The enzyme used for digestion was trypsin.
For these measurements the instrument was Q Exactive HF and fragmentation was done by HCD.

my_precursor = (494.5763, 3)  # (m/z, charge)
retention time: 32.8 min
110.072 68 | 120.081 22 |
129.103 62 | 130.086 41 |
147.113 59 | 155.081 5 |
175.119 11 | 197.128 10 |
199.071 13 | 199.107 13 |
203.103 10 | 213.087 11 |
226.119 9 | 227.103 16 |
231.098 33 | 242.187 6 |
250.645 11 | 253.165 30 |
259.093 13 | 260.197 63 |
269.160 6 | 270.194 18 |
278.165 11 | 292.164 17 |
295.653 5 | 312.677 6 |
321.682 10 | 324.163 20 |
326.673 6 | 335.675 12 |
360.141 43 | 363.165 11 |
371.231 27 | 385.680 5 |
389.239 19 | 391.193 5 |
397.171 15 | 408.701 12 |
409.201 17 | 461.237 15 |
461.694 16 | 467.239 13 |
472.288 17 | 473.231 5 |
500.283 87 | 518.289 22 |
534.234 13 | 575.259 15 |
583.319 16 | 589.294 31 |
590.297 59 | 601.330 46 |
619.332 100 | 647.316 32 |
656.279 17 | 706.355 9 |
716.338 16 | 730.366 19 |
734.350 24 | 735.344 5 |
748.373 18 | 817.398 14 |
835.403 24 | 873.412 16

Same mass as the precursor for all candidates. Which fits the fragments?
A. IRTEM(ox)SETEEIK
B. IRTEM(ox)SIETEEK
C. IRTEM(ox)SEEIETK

A = IRTEM(ox)SETEEIK. For the b and y ions, the match counts are 12 for A, 10 for B and 10 for C.

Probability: 99%
Assignments: y1-H2O (129.103), y1-NH3 (130.086), y1 (147.113), int TE-CO (203.103), int TE-H2O (213.087), int TE (231.098), y2-H2O (242.187), b4++ (250.645), b2-NH3 (253.165), int EE (259.093), y2 (260.197), b2 (270.194), b5++ (324.163), int ETE (360.141), y3-H2O (371.231), y3 (389.239), y7-H2O++ (409.201), a4 (472.288), b4 (500.283), int RTEM(ox) (534.234), b5-CH4SO (583.319), y5 (619.332), b5 (647.316), a6 (706.355), b6-H2O (716.338), y6-H2O (730.366), b6 (734.350), y6 (748.373), y7-H2O (817.398), y7 (835.403)